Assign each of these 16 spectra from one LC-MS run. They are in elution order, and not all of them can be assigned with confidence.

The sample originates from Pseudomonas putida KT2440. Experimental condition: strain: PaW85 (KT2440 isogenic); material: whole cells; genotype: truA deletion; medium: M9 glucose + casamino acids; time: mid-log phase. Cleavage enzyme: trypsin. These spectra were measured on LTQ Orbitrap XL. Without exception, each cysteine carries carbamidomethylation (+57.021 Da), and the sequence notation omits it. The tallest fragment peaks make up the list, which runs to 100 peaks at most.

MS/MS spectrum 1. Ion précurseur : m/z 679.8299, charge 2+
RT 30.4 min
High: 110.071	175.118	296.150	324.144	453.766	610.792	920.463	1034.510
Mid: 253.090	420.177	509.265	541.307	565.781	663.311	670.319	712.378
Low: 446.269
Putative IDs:
#1 HWNHAHEATVR selected as M+1 - almost certain
Monoisotopic mass: 1356.6436 Da
Intensity explained: 82%
Bonds covered: 5 of 10
Neutral mass: 1357.645 Da (M+1 peak)
Fragment ions: [(175.118, "y1"), (446.269, "y4"), (920.463, "y8"), (1034.510, "y9"), (610.792, "y10++"), (324.144, "b2"), (420.177, "b3-H2O"), (296.150, "a2"), (670.319, "parent-H2O++"), (110.071, "imm. H")]

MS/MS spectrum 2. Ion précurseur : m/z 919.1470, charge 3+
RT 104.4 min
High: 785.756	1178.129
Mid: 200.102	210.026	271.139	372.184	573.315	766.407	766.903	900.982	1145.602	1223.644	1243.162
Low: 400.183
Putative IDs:
#1 GAAAEPQTIDRLPPAQAEQHSQAVLR selected as M+1 - less likely
#2 GAAAEPQTLDRLPPAQAEQHSQAVLR selected as M+1 - less likely
The I/L forms fit the peaks equally well.
Neutral mass: 2754.419 Da (M+1 peak)
Fragment ions, taking the likeliest candidate: [(766.407, "y14++"), (900.982, "y16++"), (1178.129, "y21++"), (200.102, "b3"), (271.139, "b4"), (400.183, "b5"), (1223.644, "b12"), (766.903, "y14++ iso1")]

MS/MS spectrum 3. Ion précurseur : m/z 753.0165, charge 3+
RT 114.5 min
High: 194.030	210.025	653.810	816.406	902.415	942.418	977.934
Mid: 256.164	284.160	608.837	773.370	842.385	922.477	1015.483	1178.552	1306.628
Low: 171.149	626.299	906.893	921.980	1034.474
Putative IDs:
#1 STLAAEGSDKVVDECMKEMR selected as M+1 - highly likely
Monoisotopic mass: 2255.0232 Da
Intensity explained: 31%
Bonds covered: 5 of 19
Neutral mass: 2256.028 Da (M+1 peak)
Fragment ions: [(842.385, "y14++"), (906.893, "y15++"), (942.418, "y16++"), (977.934, "y17++"), (1034.474, "y18++"), (284.160, "b3-H2O"), (902.415, "b17-H2O++"), (256.164, "internal-LAA")]

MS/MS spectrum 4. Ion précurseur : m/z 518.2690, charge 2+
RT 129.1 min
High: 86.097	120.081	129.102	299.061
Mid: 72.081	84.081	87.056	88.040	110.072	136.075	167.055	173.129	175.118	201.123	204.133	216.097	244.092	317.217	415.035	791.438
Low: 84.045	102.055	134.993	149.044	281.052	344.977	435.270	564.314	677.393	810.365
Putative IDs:
#1 NENLEIFR selected as M+1 - highly likely
Monoisotopic mass: 1033.5193 Da
Intensity explained: 48%
Bonds covered: 5 of 7
Neutral mass: 1034.523 Da (M+1 peak)
Fragment ions: [(175.118, "y1"), (435.270, "y3"), (564.314, "y4"), (677.393, "y5"), (791.438, "y6"), (244.092, "b2"), (87.056, "a1"), (216.097, "a2"), (84.045, "imm. E-H2O"), (86.097, "imm. L/I"), (102.055, "imm. E"), (120.081, "imm. F")]

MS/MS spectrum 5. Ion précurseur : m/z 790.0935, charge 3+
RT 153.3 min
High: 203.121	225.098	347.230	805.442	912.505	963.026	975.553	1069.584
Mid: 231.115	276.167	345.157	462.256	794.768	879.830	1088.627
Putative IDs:
#1 MVGGVTPGKGGTTHLGLPVFN[+0.9840]TVK - highly likely
Monoisotopic mass: 2367.2621 Da
Intensity explained: 90%
Bonds covered: 9 of 23
Neutral mass: 2367.259 Da
Fragment ions: [(347.230, "y3"), (462.256, "y4"), (805.442, "y7"), (975.553, "y9"), (1088.627, "y10"), (912.505, "y18++"), (963.026, "y19++"), (1069.584, "y22++"), (231.115, "b2"), (345.157, "b4"), (203.121, "a2")]

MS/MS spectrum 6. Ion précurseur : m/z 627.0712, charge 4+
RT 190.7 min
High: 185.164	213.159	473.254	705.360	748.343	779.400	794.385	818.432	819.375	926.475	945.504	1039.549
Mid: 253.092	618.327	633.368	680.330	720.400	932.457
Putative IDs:
#1 HDYFIEHKFEAGLVLSGWEVK selected as M+1 - highly likely
Monoisotopic mass: 2503.2536 Da
Intensity explained: 20%
Bonds covered: 5 of 20
Neutral mass: 2504.256 Da (M+1 peak)
Fragment ions: [(618.327, "y5"), (705.360, "y6"), (818.432, "y7"), (253.092, "b2"), (794.385, "b13++")]

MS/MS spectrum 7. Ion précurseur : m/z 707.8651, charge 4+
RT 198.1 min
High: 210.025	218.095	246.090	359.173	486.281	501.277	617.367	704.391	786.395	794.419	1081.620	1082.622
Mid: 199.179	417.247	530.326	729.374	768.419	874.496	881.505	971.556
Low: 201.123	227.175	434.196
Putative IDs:
#1 TGTPNTAEGDKILIVDDDPGLSSLLER selected as M+2 - about even
#2 TGTANNAEGEKILIVDDDPGLSSLLER selected as M+1 - less likely
More than one peptide fits the precursor and some of the fragments.
Neutral mass: 2827.431 Da (M+2 peak)
Fragment ions, taking the likeliest candidate: [(417.247, "y3"), (530.326, "y4"), (617.367, "y5"), (704.391, "y6"), (874.496, "y8"), (971.556, "y9"), (486.281, "y9++"), (199.179, "internal-IL-CO"), (201.123, "internal-LS"), (227.175, "internal-IL")]

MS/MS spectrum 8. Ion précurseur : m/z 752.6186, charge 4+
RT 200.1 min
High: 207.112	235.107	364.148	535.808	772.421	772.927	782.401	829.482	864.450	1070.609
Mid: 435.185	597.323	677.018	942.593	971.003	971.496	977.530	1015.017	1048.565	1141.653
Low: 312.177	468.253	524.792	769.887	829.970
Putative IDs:
#1 NKLLEAHELIFDDLEDDDVGQWVHR selected as M+1 - highly likely
Monoisotopic mass: 3005.4519 Da
Intensity explained: 17%
Bonds covered: 6 of 24
Neutral mass: 3006.445 Da (M+1 peak)
Fragment ions: [(312.177, "y2"), (597.323, "y4"), (782.401, "y6"), (468.253, "b8++"), (1048.565, "b9"), (524.792, "b9++"), (769.887, "b13++"), (864.450, "y7-NH3")]

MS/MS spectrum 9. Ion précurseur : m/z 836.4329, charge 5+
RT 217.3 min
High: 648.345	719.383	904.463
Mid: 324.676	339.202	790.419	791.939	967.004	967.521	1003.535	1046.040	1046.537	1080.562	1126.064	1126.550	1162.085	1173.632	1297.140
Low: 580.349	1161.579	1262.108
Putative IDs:
#1 ATLLNKPVDWTQLDHVTSACAEAAPQLAGIVNAAPSAAFR selected as M+3 - highly likely
Monoisotopic mass: 4174.1270 Da
Intensity explained: 89%
Bonds covered: 11 of 39
Neutral mass: 4177.128 Da (M+3 peak)
Fragment ions: [(648.345, "y6"), (324.676, "y6++"), (719.383, "y7"), (790.419, "y8"), (904.463, "y9"), (1003.535, "y10"), (1173.632, "y12"), (791.939, "y16++"), (967.004, "b17++"), (1046.040, "b19++"), (1126.064, "b20++"), (1161.579, "b21++"), (1297.140, "b24++"), (339.202, "internal-PQL"), (580.349, "internal-PQLAGI"), (1046.537, "b19++ iso1"), (1162.085, "b21++ iso1")]

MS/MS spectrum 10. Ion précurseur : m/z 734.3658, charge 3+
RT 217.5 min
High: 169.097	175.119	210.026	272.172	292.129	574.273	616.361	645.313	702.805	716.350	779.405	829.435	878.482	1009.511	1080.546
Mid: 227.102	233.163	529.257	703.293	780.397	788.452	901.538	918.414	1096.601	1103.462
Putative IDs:
#1 YQVSFDTDFPAVIAACAAPR selected as M+2 - highly likely
Monoisotopic mass: 2198.0466 Da
Intensity explained: 54%
Bonds covered: 8 of 19
Neutral mass: 2200.076 Da (M+2 peak)
Fragment ions: [(175.119, "y1"), (272.172, "y2"), (574.273, "y5"), (645.313, "y6"), (716.350, "y7"), (829.435, "y8"), (1096.601, "y11"), (292.129, "b2"), (1103.462, "b9"), (169.097, "internal-PA")]

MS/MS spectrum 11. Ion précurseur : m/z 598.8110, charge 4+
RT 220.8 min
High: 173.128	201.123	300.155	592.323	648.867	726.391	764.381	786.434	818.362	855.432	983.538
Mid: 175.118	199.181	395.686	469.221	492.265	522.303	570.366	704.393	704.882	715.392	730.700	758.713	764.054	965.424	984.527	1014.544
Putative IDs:
#1 VTCRDWFQLSLKEGFTVFR selected as M+3 - almost certain
Monoisotopic mass: 2388.2049 Da
Intensity explained: 74%
Bonds covered: 11 of 18
Neutral mass: 2391.215 Da (M+3 peak)
Fragment ions: [(175.118, "y1"), (522.303, "y4"), (726.391, "y6"), (855.432, "y7"), (983.538, "y8"), (492.265, "y8++"), (592.323, "y10++"), (648.867, "y11++"), (786.434, "y13++"), (764.054, "y18+++"), (201.123, "b2"), (818.362, "b6"), (965.424, "b7"), (704.393, "y12-NH3++"), (173.128, "a2")]

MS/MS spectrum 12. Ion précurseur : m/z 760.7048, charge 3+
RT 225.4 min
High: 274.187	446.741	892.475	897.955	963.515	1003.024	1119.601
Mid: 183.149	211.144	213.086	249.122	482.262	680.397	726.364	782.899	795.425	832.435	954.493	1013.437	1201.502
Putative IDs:
#1 TGTFFAMEQM[+15.9949]GVAPDLTTFAK selected as M+1 - more likely than not
#2 TGTFFAM[+15.9949]EQMGVAPDLTTFAK selected as M+1 - less likely
Too few site-determining ions to place the modification firmly.
Neutral mass: 2279.093 Da (M+1 peak)
Fragment ions, taking the likeliest candidate: [(680.397, "y6"), (795.425, "y7"), (892.475, "y8"), (446.741, "y8++"), (963.515, "y9"), (482.262, "y9++"), (1119.601, "y11"), (1013.437, "b9"), (213.086, "internal-PD"), (249.122, "internal-TF")]

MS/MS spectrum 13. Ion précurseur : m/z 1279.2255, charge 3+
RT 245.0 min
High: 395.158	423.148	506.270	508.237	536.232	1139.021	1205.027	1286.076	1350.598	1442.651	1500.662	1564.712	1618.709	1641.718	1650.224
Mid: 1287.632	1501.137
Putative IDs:
#1 GSDYIGDQDAIEYM[+15.9949]CQEGPAAVFELDHMGLPFSR selected as M+1 - about even
Neutral mass: 3834.655 Da (M+1 peak)
Fragment ions: [(506.270, "y4"), (1286.076, "y22++"), (1350.598, "y23++"), (1442.651, "y25++"), (1650.224, "y29++"), (423.148, "b4"), (536.232, "b5"), (1641.718, "y29-NH3++"), (395.158, "a4"), (508.237, "a5")]

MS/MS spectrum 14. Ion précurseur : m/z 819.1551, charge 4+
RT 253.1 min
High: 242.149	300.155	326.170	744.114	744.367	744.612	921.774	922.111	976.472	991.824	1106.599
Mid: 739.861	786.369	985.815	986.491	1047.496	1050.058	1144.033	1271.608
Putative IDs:
#1 GEIPLDTFITHTMGLEDINKAFDLMHEGK selected as M+1 - about even
Neutral mass: 3272.591 Da (M+1 peak)
Fragment ions: [(1047.496, "y9"), (1144.033, "y20++"), (921.774, "y24+++"), (991.824, "y26+++"), (744.114, "y26++++"), (300.155, "b3"), (1271.608, "y11-H2O"), (326.170, "internal-PLD"), (744.367, "y26++++ iso1"), (744.612, "y26++++ iso2"), (922.111, "y24+++ iso1")]

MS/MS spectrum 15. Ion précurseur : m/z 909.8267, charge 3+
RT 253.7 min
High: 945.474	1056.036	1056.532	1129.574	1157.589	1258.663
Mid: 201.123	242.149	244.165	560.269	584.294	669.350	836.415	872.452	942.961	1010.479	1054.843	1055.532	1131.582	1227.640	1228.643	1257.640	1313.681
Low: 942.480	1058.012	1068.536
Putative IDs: no reliable match
Neutral mass: 2726.458 Da

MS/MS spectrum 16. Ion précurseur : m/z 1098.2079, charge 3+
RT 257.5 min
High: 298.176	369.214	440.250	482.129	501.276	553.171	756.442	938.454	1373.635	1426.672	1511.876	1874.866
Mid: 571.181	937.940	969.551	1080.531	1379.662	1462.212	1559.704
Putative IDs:
#1 SPLAAGGDFTTLALTPFAWGSDFDTHLPASAR selected as M+2 - highly likely
Monoisotopic mass: 3289.6044 Da
Intensity explained: 42%
Bonds covered: 8 of 31
Neutral mass: 3291.602 Da (M+2 peak)
Fragment ions: [(501.276, "y5"), (1373.635, "y13"), (1559.704, "y14"), (1874.866, "y17"), (937.940, "y17++"), (1080.531, "y20++"), (298.176, "b3"), (369.214, "b4"), (440.250, "b5")]